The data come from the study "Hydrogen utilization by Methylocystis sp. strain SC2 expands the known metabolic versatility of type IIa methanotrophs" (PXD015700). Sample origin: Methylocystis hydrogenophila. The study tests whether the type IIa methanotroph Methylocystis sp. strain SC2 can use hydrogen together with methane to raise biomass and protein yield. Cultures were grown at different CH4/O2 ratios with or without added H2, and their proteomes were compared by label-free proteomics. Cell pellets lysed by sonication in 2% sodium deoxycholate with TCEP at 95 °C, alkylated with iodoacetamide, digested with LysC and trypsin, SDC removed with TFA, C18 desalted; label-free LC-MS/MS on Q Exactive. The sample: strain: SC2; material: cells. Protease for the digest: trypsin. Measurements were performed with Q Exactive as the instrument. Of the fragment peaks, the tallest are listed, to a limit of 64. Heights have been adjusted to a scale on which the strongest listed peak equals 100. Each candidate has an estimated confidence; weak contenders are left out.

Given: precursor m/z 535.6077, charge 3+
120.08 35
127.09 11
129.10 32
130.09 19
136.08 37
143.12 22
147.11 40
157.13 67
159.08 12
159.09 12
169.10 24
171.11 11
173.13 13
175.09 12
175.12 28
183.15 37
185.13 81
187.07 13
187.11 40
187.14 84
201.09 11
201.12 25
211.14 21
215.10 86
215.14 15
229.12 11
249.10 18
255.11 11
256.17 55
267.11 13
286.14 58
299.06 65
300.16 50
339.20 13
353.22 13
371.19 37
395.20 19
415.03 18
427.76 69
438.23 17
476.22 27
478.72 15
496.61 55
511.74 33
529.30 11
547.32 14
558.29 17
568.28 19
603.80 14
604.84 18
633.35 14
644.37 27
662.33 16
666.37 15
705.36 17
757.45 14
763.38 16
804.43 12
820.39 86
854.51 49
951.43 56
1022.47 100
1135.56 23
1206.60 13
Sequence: VDALAIAMGTSHGAYK
Match confidence: 99%
Chemical formula: C70H113N19O22S; Calculated monoisotopic mass: 1603.8028 Da; Share of listed intensity explained: 45%; Bonds covered: 11 of 15; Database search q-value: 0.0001; Precursor neutral mass: 1603.801 Da; Order not shown by the fragments: V1-D2, S11-H12, G13-Y15
Assigned peaks:
120.08 35 n/a
127.09 11 n/a
129.10 32 y1-H2O+
130.09 19 y1-NH3+
136.08 37 Y immonium
143.12 22 n/a
147.11 40 y1+
157.13 67 n/a
159.08 12 n/a
159.09 12 n/a
169.10 24 n/a
171.11 11 n/a
173.13 13 n/a
175.09 12 n/a
175.12 28 n/a
183.15 37 n/a
185.13 81 n/a
187.07 13 n/a
187.11 40 a2+
187.14 84 n/a
201.09 11 n/a
201.12 25 n/a
211.14 21 n/a
215.10 86 b2+
215.14 15 n/a
229.12 11 n/a
249.10 18 n/a
255.11 11 n/a
256.17 55 internal ALA
267.11 13 n/a
286.14 58 b3+
299.06 65 n/a
300.16 50 internal DAL
339.20 13 n/a
353.22 13 n/a
371.19 37 internal DALA
395.20 19 n/a
415.03 18 n/a
427.76 69 n/a
438.23 17 y4+
476.22 27 y9++
478.72 15 n/a
496.61 55 n/a
511.74 33 y10++
529.30 11 n/a
547.32 14 n/a
558.29 17 n/a
568.28 19 y11++
603.80 14 y12++
604.84 18 n/a
633.35 14 n/a
644.37 27 n/a
662.33 16 y6+
666.37 15 n/a
705.36 17 n/a
757.45 14 n/a
763.38 16 y7+
804.43 12 n/a
820.39 86 y8+
854.51 49 n/a
951.43 56 y9+
1022.47 100 y10+
1135.56 23 y11+
1206.60 13 y12+